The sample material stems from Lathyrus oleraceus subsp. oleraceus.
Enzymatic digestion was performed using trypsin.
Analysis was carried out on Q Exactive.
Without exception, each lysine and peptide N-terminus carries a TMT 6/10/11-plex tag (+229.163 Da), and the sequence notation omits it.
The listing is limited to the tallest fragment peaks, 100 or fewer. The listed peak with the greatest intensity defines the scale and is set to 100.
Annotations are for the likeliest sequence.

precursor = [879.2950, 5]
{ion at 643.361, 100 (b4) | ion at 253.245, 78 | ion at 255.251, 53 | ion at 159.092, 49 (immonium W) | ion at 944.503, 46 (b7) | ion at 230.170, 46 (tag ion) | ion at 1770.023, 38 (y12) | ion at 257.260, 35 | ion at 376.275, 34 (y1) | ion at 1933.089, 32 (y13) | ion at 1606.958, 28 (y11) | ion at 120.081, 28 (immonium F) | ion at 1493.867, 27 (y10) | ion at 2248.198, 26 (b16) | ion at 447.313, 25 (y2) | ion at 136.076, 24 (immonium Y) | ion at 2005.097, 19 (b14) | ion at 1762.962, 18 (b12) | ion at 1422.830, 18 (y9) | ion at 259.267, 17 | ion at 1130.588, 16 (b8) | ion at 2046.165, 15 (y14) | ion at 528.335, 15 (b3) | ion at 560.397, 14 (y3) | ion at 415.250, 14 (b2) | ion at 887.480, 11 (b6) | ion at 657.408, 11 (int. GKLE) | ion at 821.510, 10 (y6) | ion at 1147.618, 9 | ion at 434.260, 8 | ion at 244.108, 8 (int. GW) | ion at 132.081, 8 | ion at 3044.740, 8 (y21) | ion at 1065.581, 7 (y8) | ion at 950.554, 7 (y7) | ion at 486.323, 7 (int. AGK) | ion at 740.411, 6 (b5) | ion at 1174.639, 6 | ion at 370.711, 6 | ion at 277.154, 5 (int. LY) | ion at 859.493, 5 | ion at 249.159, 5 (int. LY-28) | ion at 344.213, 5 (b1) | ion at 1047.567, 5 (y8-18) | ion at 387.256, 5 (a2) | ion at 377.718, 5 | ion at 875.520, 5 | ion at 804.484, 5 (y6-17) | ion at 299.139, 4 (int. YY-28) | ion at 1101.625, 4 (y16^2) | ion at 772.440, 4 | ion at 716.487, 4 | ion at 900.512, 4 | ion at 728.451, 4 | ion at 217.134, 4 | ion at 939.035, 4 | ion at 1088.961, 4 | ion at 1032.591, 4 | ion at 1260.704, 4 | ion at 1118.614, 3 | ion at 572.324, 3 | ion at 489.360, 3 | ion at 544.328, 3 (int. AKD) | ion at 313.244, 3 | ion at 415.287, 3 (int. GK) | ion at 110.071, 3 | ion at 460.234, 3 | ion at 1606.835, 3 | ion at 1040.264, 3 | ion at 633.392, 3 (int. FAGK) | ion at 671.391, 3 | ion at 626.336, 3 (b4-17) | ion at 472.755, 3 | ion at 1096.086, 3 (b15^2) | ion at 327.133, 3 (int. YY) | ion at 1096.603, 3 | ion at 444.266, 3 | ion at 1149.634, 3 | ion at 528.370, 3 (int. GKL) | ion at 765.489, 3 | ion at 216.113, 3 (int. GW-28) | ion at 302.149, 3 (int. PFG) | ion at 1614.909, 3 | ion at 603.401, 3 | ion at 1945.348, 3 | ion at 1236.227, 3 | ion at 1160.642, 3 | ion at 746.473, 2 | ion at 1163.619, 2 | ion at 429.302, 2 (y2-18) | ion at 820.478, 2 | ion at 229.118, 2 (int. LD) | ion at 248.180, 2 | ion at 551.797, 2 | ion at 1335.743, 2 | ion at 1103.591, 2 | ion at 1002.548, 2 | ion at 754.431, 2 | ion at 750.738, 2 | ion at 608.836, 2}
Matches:
1. NALDPFGWFAGKLEWGVLYYIAKDEGGFLAK (prob. 99%)
Theoretical neutral mass: 4391.4170 Da
Mass error: +4.9 ppm
Explained intensity: 69%
Backbone bonds with an ion: 25 of 30
Source protein: Peroxygenase (KIW84_063752, A0A9D4W9R0)
Protein positions: 182-212
Observed mass: 4391.439 Da
Residues the ladder does not order: F9-A10, G11-K12, L13-E14, G26-F28